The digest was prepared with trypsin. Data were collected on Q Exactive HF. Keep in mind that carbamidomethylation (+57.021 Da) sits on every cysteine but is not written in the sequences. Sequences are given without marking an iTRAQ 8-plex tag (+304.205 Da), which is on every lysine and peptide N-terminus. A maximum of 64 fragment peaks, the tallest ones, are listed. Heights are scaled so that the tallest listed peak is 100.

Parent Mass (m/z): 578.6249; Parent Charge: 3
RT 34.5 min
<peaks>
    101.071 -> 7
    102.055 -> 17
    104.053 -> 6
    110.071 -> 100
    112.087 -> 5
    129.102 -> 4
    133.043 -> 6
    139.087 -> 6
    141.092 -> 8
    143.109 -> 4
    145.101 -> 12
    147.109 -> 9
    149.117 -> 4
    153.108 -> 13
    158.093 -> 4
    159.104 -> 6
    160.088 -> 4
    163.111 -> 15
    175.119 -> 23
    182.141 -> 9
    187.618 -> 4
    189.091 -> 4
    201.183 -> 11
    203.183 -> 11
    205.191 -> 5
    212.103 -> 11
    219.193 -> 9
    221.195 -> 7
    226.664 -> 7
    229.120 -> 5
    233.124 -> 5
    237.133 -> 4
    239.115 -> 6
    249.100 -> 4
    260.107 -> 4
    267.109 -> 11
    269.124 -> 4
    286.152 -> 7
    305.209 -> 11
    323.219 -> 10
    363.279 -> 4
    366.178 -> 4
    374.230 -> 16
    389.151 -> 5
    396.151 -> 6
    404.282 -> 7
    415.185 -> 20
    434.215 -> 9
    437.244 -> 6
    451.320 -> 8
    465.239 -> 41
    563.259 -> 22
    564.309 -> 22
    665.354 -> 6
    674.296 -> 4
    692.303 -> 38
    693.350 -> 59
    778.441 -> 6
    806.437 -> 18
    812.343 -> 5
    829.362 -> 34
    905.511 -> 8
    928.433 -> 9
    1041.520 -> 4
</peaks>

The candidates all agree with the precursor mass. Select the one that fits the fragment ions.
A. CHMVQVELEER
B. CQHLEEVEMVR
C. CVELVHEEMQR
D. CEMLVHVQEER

It is C, CVELVHEEMQR. Matches (b and y ions) = 2 for A, 2 for B, 13 for C and 2 for D.

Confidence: 99%
Peak identities:
ion	m/z
immonium Q	101.071
immonium E	102.055
immonium M	104.053
immonium H	110.071
immonium R-NH3	112.087
immonium C(cam)	133.043
y1-NH3+	158.093
y1+	175.119
VE internal	229.120
VH internal	237.133
HE-CO internal	239.115
HE-H2O internal	249.100
MQ internal	260.107
HE internal	267.109
y2-NH3+	286.152
VHE internal	366.178
EMQ internal	389.151
HEE internal	396.151
y6++	415.185
y3+	434.215
a1+	437.244
b1+	465.239
y4+	563.259
b2+	564.309
a3+	665.354
y5-H2O+	674.296
y5+	692.303
b3+	693.350
a4+	778.441
b4+	806.437
y6-NH3+	812.343
y6+	829.362
b5+	905.511
y7+	928.433
y8+	1041.520